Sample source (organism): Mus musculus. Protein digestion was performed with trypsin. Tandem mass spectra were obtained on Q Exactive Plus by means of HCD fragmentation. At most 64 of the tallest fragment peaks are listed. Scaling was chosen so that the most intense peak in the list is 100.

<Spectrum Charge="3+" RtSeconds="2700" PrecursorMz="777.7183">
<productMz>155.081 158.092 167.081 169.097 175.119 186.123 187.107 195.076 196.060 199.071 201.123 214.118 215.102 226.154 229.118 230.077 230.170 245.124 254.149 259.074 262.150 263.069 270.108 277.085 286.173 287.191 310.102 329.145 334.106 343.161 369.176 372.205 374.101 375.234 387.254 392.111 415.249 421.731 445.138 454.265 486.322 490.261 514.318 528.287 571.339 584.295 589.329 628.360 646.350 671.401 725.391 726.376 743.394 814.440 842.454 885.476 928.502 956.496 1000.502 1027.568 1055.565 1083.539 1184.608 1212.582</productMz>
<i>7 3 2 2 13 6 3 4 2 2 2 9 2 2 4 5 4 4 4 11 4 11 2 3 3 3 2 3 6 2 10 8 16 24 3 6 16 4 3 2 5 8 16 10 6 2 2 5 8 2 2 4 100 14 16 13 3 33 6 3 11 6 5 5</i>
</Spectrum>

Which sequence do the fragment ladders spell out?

From precursor m/z 777.7183 and charge 3+, the neutral mass comes to 2330.133 Da.

The y series is read from the C-terminus and starts from water plus a proton (19.018):
y1 175.119: +156.101 = R
y2 262.150: +87.031 = S
y3 375.234: +113.084 = L/I
y4 490.261: +115.027 = D
y5 589.329: +99.068 = V
y6 646.350: +57.021 = G
y8 814.440: +168.090 = maybe A + P; order not shown
y9 885.476: +71.036 = A
y10 1000.502: +115.026 = D
Delta (MH+ - last y): 1330.64 = residues not identified by this step

b series, N-terminal end first, starting from the mass of a proton (1.007):
b1 287.191: +286.184 = G with the terminal +229.16
b2 415.249: +128.058 = Q
b3 514.318: +99.069 = V
b4 571.339: +57.021 = G
b5 628.360: +57.021 = G
b7 842.454: +214.094 = maybe D + V; order not shown
b8 956.496: +114.042 = N
b9 1055.565: +99.069 = V
b10 1184.608: +129.043 = E

Joining the ladders at b 1184.608 and y 1000.502: 147.04 = M(+15.99)

Reading, N- to C-terminus: (tmt)-GQVGG{214.094}NVEM(ox)DA{168.090}GVDLSR (unresolved stretches are given as masses). Mass does not tell L from I, so L stands for either.

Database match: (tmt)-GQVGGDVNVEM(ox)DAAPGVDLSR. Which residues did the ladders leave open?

214.094: DV, 214.095 by calculation
168.090: AP, 168.090 by calculation
Calculated mass 2330.138 Da; observed 2330.133 Da.

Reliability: 99%
Fragment ions:
b8 956.496
y3 375.234
b2 415.249
b7 842.454
b3 514.318
int. EM(ox)D-18 374.101
y8 814.440
y1 175.119
y9 885.476
int. M(ox)D 263.069
int. EM(ox)-18 259.074
b9 1055.565
int. PGVD 369.176
int. VN 214.118
y4 490.261
y7^2+ 372.205
y6 646.350
int. PG 155.081
b4 571.339
int. VN-28 186.123
y10 1000.502
y11-64 1083.539
int. M(ox)DA 334.106
int. EM(ox)D 392.111
b5 628.360
int. GGD 230.077
b10 1184.608
y12-64 1212.582
a3 486.322
y2 262.150
int. PGV 254.149
tag ion 230.170
int. VE 229.118
y2-17 245.124
b1 287.191
y1-17 158.092
int. EM(ox) 277.085
int. DVN 329.145
a9 1027.568
a2 387.254
a8 928.502
int. DV-28 187.107
int. LS 201.123
int. AP 169.097
int. NVE 343.161
y5 589.329
int. DV 215.102